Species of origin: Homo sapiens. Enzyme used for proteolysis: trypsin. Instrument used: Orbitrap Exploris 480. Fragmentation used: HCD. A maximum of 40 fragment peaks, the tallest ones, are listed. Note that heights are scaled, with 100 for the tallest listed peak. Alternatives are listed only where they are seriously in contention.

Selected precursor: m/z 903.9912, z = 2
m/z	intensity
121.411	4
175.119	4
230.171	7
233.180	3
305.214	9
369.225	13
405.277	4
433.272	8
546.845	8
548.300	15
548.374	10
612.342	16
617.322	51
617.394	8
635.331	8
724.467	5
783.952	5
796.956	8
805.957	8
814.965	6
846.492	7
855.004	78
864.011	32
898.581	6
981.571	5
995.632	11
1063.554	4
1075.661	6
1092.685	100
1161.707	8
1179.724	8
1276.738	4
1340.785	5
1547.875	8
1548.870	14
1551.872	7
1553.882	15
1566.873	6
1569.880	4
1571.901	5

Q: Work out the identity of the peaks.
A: 175.119 y1, 369.225 y3, 898.581 y5, 995.632 y6, 1092.685 y7, 546.845 y7(2+), 433.272 b1, 548.300 b2, 1075.661 y7-NH3, 1161.707 y8-H3PO4, 1276.738 y9-H3PO4, 617.322 b3-H3PO4, 1340.785 b7-H3PO4, 405.277 a1, 855.004 prec-H3PO4(2+), 724.467 int. PPPK(tmtpro), 305.214 tag ion

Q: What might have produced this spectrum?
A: (tmtpro)-QDS(ph)PPPK(tmtpro)PPR
Estimated probability: 99%